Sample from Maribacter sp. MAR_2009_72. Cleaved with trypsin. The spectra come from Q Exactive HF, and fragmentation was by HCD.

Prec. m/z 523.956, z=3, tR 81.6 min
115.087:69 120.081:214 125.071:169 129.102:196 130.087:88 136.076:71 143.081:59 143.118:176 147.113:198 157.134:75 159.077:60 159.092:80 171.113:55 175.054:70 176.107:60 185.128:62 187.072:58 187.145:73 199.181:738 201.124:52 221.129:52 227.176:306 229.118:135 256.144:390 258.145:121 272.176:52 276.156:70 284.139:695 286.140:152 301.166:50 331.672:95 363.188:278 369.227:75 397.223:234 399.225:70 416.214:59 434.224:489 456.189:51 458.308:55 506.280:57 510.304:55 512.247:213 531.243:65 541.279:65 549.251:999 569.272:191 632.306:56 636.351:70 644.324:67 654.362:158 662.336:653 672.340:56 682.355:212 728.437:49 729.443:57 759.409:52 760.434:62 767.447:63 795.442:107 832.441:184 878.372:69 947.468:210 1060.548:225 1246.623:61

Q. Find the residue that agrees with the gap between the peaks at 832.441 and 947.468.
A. A residue mass of 115.027, that of aspartate (D), matches the observed gap of 115.027.

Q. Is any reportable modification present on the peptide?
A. No, there is none to report.

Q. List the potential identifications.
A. LLPWIDGLLDASEK (0.99)

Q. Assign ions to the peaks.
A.
m/z 129.102: y1-H2O+
m/z 130.087: y1-NH3+
m/z 143.118: int. GL-CO
m/z 147.113: y1+
m/z 159.077: int. AS
m/z 159.092: imm W
m/z 171.113: int. GL
m/z 187.072: int. DA
m/z 199.181: a2+
m/z 201.124: int. ID-CO
m/z 227.176: b2+
m/z 229.118: int. ID
m/z 256.144: int. PW-CO
m/z 258.145: y2-H2O+
m/z 276.156: y2+
m/z 284.139: int. PW
m/z 286.140: int. IDG
m/z 331.672: y6++
m/z 363.188: y3+
m/z 397.223: int. LPW
m/z 399.225: int. IDGL
m/z 416.214: y4-H2O+
m/z 434.224: y4+
m/z 510.304: b4+
m/z 512.247: int. PWID
m/z 531.243: y5-H2O+
m/z 549.251: y5+
m/z 569.272: int. PWIDG
m/z 644.324: y6-H2O+
m/z 662.336: y6+
m/z 672.340: y12++
m/z 682.355: int. PWIDGL
m/z 767.447: a7+
m/z 795.442: b7+
m/z 832.441: y8+
m/z 947.468: y9+
m/z 1060.548: y10+
m/z 1246.623: y11+

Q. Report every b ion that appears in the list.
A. b2, b4 and b7.

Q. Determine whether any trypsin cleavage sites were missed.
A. No, none.